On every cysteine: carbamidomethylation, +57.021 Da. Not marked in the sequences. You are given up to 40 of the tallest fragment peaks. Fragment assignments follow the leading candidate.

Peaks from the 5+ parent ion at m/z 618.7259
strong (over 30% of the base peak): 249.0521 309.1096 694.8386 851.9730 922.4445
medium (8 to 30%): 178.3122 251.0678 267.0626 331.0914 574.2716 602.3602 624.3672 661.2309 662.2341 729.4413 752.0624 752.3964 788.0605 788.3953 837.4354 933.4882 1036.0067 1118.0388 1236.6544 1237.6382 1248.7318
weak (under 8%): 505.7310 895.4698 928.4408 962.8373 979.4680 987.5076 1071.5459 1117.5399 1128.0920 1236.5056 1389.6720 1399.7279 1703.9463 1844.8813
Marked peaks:
m/z 729.4413: z6
m/z 624.3672: z10^2
m/z 851.9730: z14^2
m/z 752.0624: z19^3
m/z 837.4354: c7
m/z 1071.5459: c9
m/z 694.8386: c12^2
m/z 922.4445: c16^2
m/z 979.4680: c17^2
m/z 1036.0067: c18^2
m/z 1117.5399: c19^2
m/z 788.0605: c20^3
m/z 987.5076: c25^3
m/z 1248.7318: z10+H
m/z 1703.9463: z14+H
m/z 752.3964: z19^3+i
m/z 788.3953: c20^3+i
m/z 1118.0388: c19^2+i
Top hit: TSLPHFHHPETSRPDSNIYKKPPIYK
Est. probability: 90%
Calculated monoisotopic mass: 3088.5883 Da
Precursor error: +1.6 ppm
Intensity explained: 45%
From protein: Dematin (DMTN, Q08495)
Protein's organism: Homo sapiens
Neutral mass: 3088.593 Da

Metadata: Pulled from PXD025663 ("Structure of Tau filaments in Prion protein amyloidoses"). Source species: Homo sapiens. The sample: material: frontal cortex; clinical group: Alzheimer disease; extract: sarkosyl-insoluble Tau fraction. Digest: trypsin. How were the spectra acquired? On Orbitrap Fusion Lumos, using EThcD.